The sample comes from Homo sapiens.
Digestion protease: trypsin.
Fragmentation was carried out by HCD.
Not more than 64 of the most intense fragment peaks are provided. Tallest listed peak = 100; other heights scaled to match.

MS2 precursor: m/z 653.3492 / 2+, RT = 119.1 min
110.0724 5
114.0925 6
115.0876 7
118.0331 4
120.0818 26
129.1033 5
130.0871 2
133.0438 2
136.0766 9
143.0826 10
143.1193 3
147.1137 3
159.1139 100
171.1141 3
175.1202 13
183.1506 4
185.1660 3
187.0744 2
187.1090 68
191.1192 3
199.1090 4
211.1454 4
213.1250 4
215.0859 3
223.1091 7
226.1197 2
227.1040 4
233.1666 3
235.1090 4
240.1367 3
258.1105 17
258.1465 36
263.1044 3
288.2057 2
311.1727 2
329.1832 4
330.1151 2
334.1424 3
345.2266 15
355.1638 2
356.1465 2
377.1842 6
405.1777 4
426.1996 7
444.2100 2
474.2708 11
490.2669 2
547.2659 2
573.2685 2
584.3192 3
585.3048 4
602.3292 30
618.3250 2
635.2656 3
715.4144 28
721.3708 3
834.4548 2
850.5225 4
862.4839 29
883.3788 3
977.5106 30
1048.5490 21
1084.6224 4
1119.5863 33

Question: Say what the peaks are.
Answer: y1+ +R (175.1202) | y2+ +I (288.2057) | y3+ +G (345.2266) | y4+ +Q(deam) (474.2708) | y5+ +Q (602.3292) | y6+ +I (715.4144) | y7+ +F (862.4839) | y8+ +D (977.5106) | y9+ +A (1048.5490) | y10+ +A (1119.5863) | b2+ +SV (187.1090) | b3+ +A (258.1465) | b4+ +A (329.1832) | b5+ +D (444.2100) | y5-NH3+ (585.3048) | b3-H2O+ (240.1367) | b4-H2O+ (311.1727) | b5-H2O+ (426.1996) | b6-H2O+ (573.2685) | a2+ (159.1139) | internal AA-CO (115.0876) | internal AA (143.0826) | internal VA-CO (143.1193) | internal VA (171.1141) | internal AD (187.0744) | internal DF-CO (235.1090) | internal QQ(deam) (258.1105) | internal DF (263.1044) | internal ADF (334.1424) | internal AADF (405.1777) | immonium F (120.0818)

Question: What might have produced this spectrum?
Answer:
  SVAADFIQQ(deam)GIR: confident

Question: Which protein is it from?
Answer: Dehydrogenase/reductase SDR family member 6 (BDH2, Q9BUT1), residues 160 to 171.